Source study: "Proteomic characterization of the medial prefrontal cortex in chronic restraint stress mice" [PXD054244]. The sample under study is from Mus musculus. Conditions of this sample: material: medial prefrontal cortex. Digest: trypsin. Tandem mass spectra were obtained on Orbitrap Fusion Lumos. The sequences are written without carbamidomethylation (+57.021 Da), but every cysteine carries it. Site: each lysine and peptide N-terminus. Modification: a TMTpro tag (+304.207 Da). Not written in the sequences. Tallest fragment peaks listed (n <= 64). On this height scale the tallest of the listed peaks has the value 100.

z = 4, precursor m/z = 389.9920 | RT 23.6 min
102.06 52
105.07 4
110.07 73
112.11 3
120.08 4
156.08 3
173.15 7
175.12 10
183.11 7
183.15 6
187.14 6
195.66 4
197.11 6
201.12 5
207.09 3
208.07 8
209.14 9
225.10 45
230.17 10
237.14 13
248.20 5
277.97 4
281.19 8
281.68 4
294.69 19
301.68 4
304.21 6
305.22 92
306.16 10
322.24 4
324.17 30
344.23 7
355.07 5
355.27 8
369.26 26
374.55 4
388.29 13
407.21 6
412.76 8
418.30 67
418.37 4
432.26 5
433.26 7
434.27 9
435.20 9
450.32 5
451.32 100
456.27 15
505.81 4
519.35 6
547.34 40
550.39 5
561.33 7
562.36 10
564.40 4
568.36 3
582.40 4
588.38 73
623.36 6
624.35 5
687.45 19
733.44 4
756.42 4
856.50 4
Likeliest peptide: LEVSHVHK
Confidence: 0.99
PTMs: only the fixed ones
Calculated monoisotopic mass: 1555.9332 Da
Error: +3.7 ppm
Intensity explained: 73%
Cleavages seen: 7 of 7
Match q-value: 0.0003
Protein's organism: Mus musculus
Observed mass: 1555.939 Da
Order taken from the database: none
Peak identities: 102.06 is Imm-E, 110.07 is Imm-H, 197.11 is int(SH-CO), 207.09 is int(SH-H2O), 209.14 is int(HV-CO), 225.10 is int(SH), 237.14 is int(HV), 294.69 is y2 2+, 305.22 is cleaved tag, 306.16 is int(VSH-H2O), 324.17 is int(VSH), 344.23 is y3 2+, 412.76 is y4 2+, 418.30 is b1, 451.32 is y1, 456.27 is y5 2+, 505.81 is y6 2+, 519.35 is a2, 547.34 is b2, 561.33 is y7-H2O 2+, 588.38 is y2, 687.45 is y3, 733.44 is b4